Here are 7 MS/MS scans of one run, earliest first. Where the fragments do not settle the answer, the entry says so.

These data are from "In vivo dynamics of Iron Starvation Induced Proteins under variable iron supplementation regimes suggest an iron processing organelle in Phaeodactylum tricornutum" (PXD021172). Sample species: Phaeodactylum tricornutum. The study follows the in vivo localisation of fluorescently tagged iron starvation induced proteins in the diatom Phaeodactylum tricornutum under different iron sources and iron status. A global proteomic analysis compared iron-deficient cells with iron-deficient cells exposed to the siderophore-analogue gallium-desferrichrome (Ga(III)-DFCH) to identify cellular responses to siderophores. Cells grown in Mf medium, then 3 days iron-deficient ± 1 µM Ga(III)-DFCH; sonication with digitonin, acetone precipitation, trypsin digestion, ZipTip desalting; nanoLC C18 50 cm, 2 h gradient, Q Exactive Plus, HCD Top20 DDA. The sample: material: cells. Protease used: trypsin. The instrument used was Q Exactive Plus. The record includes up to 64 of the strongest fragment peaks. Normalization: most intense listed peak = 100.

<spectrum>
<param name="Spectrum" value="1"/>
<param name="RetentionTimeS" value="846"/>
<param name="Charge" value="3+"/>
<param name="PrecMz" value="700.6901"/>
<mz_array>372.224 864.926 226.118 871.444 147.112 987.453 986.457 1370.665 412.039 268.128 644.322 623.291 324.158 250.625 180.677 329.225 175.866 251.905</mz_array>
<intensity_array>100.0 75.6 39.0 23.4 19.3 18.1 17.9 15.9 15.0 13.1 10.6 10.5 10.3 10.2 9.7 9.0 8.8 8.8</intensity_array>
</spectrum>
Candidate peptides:
- KTEPSTVSATSAARPEDPQK, tentative
Identified fragments: y1 at 147.112, int. PQ at 226.118, y3 at 372.224, b6 at 644.322, b17^2+ at 864.926, y17^2+ at 871.444, b14-NH3 at 1370.665

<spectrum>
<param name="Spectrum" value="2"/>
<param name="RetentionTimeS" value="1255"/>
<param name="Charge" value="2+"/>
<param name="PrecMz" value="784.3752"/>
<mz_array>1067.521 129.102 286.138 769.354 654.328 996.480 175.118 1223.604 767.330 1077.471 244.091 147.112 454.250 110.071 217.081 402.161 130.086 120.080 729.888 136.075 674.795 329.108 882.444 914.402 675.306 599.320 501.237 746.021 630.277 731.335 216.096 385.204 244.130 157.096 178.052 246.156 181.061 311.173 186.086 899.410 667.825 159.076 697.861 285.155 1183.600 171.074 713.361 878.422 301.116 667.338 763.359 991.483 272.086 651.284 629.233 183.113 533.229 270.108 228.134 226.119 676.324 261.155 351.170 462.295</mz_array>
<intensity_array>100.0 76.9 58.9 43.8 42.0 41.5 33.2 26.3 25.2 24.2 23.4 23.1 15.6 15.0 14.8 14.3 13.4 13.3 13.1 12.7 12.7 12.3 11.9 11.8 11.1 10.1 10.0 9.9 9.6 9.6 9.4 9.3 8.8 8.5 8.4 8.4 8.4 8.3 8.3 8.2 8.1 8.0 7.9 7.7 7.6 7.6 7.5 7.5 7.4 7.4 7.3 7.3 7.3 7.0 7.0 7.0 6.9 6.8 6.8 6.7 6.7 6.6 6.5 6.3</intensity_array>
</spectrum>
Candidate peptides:
- TDQGVANLDAEHAAR, firm
Molecular formula: C63H102N22O25; Species: Phaeodactylum tricornutum
Identified fragments: imm(H) at 110.071, y1 at 175.118, b2 at 217.081, int. GVA at 228.134, y2 at 246.156, int. QGV at 285.155, b4 at 402.161, y4 at 454.250, y6 at 654.328, y13-H2O^2+ at 667.338, y13-NH3^2+ at 667.825, y7 at 769.354, y8 at 882.444, y9 at 996.480, y10 at 1067.521, y12 at 1223.604

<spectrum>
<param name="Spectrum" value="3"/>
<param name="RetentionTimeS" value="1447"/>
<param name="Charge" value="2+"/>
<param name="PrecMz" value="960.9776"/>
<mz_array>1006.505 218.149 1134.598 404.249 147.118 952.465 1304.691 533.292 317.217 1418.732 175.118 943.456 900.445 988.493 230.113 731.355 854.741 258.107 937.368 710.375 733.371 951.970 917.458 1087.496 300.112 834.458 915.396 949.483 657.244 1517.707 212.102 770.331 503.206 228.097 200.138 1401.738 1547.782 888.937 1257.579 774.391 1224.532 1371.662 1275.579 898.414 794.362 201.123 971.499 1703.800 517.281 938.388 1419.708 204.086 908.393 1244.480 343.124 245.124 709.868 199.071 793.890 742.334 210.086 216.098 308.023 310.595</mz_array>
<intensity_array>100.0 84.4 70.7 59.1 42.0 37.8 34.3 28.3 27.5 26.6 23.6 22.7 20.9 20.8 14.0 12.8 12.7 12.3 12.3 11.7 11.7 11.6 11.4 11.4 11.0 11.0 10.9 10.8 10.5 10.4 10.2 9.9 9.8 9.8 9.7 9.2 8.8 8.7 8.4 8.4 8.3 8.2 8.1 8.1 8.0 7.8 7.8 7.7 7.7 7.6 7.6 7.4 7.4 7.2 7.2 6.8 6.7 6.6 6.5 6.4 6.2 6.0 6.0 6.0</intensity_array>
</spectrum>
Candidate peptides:
- GSTQENGIKGDSTIESVAK, firm
Molecular formula: C78H133N23O33; Species: Phaeodactylum tricornutum
Identified fragments: y2-H2O at 200.138, y2-NH3 at 201.123, int. TQ-H2O at 212.102, y2 at 218.149, b3-H2O at 228.097, int. TQ at 230.113, int. QE at 258.107, y3 at 317.217, y4 at 404.249, b5 at 503.206, y5 at 533.292, b7-NH3 at 657.244, y14^2+ at 709.868, b8-NH3 at 770.331, y15^2+ at 774.391, b16-NH3^2+ at 794.362, y8 at 834.458, y17^2+ at 888.937, b9-NH3 at 898.414, y9 at 949.483, parent-H2O^2+ at 951.970, parent-NH3^2+ at 952.465, y10-H2O at 988.493, y10 at 1006.505, b11 at 1087.496, y11 at 1134.598, b13-H2O at 1257.579, b13 at 1275.579, y13 at 1304.691, y14-NH3 at 1401.738, y14 at 1418.732, b15 at 1517.707, y15 at 1547.782, b17 at 1703.800

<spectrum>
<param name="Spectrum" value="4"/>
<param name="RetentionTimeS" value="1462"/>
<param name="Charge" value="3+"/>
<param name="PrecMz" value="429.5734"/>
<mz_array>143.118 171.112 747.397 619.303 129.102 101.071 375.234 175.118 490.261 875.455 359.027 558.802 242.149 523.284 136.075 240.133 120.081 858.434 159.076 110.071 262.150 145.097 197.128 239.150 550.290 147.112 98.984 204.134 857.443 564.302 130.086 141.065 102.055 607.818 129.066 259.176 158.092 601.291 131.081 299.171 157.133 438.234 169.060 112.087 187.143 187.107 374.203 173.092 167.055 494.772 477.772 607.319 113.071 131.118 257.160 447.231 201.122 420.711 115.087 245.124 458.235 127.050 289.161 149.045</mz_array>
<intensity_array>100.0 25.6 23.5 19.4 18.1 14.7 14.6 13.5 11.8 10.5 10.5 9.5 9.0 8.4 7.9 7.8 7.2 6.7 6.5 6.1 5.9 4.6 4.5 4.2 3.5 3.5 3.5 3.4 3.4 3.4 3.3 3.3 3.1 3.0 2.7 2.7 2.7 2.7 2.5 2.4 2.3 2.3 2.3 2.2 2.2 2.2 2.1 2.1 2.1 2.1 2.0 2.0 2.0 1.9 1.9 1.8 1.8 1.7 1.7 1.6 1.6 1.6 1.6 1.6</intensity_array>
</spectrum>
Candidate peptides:
- GLAGIQKEDLSR, firm
Molecular formula: C54H95N17O19; Species: Phaeodactylum tricornutum
Identified fragments: imm(Q) at 101.071, imm(E) at 102.055, imm(R-NH3) at 112.087, int. AG at 129.066, a2 at 143.118, y1-NH3 at 158.092, b2 at 171.112, y1 at 175.118, int. LS at 201.122, b3 at 242.149, y2-NH3 at 245.124, int. QK at 257.160, y2 at 262.150, b4 at 299.171, y6^2+ at 374.203, y3 at 375.234, y7^2+ at 438.234, y4 at 490.261, y8^2+ at 494.772, y9^2+ at 523.284, y10-NH3^2+ at 550.290, y10^2+ at 558.802, y5-H2O at 601.291, y5 at 619.303, y6 at 747.397, y7-H2O at 857.443, y7-NH3 at 858.434, y7 at 875.455

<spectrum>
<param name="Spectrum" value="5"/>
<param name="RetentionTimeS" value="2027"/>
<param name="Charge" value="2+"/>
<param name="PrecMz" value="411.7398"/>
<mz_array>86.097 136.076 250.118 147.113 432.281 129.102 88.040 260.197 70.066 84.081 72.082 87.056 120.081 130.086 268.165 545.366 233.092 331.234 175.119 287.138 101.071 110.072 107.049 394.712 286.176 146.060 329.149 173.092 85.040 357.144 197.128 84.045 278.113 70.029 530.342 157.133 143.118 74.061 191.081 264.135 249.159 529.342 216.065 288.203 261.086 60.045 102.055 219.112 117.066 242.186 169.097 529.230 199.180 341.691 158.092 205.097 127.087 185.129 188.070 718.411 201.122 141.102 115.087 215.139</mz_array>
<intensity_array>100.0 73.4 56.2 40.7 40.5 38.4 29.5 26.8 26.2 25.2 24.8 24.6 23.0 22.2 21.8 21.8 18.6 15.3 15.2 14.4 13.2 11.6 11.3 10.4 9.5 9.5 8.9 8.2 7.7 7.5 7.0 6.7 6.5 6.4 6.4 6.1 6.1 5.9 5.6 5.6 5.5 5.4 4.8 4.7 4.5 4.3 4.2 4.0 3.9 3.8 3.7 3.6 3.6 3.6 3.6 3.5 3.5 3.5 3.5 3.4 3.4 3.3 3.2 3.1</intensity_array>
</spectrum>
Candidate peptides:
- NYLTALK, firm
Molecular formula: C38H63N9O11; Species: Phaeodactylum tricornutum
Identified fragments: imm(T) at 74.061, imm(K-NH3) at 84.081, imm(L/I) at 86.097, a1 at 87.056, y1-H2O at 129.102, y1-NH3 at 130.086, imm(Y) at 136.076, y1 at 147.113, int. AL-CO at 157.133, int. TA at 173.092, int. AL at 185.129, int. LT-H2O at 197.128, int. LT at 215.139, y2-H2O at 242.186, a2 at 250.118, y2 at 260.197, b2-NH3 at 261.086, int. LTA-H2O at 268.165, b2 at 278.113, int. LTA at 286.176, y3 at 331.234, y4 at 432.281, y5 at 545.366

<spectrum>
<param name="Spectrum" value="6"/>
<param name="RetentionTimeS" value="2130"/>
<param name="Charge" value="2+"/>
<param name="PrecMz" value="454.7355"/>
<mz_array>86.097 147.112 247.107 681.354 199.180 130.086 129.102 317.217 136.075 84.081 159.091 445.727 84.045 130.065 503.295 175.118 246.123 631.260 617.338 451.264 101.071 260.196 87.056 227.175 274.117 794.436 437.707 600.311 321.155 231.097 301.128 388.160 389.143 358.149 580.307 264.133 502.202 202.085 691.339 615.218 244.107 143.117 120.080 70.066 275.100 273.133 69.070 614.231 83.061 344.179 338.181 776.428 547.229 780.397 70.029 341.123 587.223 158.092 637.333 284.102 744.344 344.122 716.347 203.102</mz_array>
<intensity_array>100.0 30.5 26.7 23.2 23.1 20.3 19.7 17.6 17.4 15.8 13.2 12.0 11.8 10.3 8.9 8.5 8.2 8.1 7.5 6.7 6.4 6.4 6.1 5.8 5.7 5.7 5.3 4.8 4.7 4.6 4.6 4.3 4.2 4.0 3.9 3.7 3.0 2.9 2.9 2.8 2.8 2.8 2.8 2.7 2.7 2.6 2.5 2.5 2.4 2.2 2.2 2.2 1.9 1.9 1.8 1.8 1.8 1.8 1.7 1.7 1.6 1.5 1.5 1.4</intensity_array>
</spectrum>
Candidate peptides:
- QYNWGLK, firm
Molecular formula: C43H61N11O11; Species: Phaeodactylum tricornutum
Identified fragments: imm(Q-NH3) at 84.045, imm(K-NH3) at 84.081, imm(L/I) at 86.097, imm(N) at 87.056, a1 at 101.071, y1-H2O at 129.102, y1-NH3 at 130.086, imm(Y) at 136.075, y1 at 147.112, imm(W) at 159.091, int. WG at 244.107, y2 at 260.196, a2 at 264.133, int. NW-CO at 273.133, b2-H2O at 274.117, b2-NH3 at 275.100, int. NW at 301.128, y3 at 317.217, int. NWG at 358.149, b3-H2O at 388.160, b3-NH3 at 389.143, parent-H2O^2+ at 445.727, y4 at 503.295, y5-NH3 at 600.311, y5 at 617.338, b5-H2O at 631.260, b6-H2O at 744.344, y6 at 780.397
Likely co-fragmented peptide: ILTEIYR/2 at m/z 454.27, with y1 at 175.118, b2 at 227.175, y2 at 338.181, y3 at 451.264, y4 at 580.307, y5 at 681.354, y6 at 794.436

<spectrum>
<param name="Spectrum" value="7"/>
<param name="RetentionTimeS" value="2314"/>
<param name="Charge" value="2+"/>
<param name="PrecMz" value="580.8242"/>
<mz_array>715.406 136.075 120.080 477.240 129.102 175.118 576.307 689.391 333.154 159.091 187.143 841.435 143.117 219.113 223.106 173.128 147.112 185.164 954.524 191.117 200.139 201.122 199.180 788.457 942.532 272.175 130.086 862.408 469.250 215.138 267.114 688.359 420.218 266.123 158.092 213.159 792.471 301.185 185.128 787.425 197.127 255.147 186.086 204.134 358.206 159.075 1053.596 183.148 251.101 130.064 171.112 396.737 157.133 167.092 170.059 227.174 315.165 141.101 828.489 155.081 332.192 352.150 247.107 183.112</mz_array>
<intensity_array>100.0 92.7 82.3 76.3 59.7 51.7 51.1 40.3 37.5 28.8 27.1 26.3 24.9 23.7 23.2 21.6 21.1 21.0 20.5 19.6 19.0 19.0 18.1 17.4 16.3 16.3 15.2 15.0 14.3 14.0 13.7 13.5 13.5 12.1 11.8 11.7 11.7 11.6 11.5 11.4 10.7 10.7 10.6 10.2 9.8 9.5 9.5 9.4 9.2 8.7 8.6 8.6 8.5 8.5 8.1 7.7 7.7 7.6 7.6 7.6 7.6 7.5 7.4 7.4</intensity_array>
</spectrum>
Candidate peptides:
- FANLPQTTIR, good
Molecular formula: C52H85N15O15; Species: Phaeodactylum tricornutum
Identified fragments: imm(F) at 120.080, y1-NH3 at 158.092, y1 at 175.118, a2 at 191.117, b2 at 219.113, b3 at 333.154, y6^2+ at 358.206, y6 at 715.406, y7 at 828.489, y8 at 942.532